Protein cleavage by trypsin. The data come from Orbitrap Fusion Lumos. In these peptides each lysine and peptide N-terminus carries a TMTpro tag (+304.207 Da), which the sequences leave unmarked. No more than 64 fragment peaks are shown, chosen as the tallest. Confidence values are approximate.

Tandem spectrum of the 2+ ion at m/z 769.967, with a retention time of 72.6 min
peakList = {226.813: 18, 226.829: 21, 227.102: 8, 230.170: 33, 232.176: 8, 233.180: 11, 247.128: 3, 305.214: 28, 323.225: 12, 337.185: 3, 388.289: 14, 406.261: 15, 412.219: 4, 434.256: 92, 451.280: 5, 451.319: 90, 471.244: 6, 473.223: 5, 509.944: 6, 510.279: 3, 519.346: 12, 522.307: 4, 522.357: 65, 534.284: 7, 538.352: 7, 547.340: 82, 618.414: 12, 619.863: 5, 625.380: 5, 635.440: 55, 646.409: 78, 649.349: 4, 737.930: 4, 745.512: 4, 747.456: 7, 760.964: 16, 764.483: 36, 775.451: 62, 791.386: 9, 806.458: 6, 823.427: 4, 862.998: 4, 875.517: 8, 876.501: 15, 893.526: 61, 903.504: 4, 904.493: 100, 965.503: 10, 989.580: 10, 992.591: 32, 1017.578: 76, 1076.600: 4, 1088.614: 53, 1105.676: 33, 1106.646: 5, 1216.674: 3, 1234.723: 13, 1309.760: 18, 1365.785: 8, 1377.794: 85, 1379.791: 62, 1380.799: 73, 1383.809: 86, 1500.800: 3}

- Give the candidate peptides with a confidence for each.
  1. ELVEELAK - 0.99

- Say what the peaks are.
  305.214: cleaved tag; 406.261: a1; 434.256: b1; 451.319: y1; 471.244: internal LVEE; 519.346: a2; 522.357: y2; 547.340: b2; 618.414: a3; 635.440: y3; 646.409: b3; 747.456: y4-NH3; 760.964: precursor-H2O 2+; 764.483: y4; 775.451: b4; 875.517: y5-H2O; 876.501: y5-NH3; 893.526: y5; 904.493: b5; 989.580: a6; 992.591: y6; 1017.578: b6; 1088.614: b7; 1105.676: y7

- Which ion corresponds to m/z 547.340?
  The signal at m/z 547.340 corresponds to b2, namely the first 2 residues (EL), charge 1+.

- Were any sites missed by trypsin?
  Zero.

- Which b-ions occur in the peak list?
  b1, b2, b3, b4, b5, b6 and b7.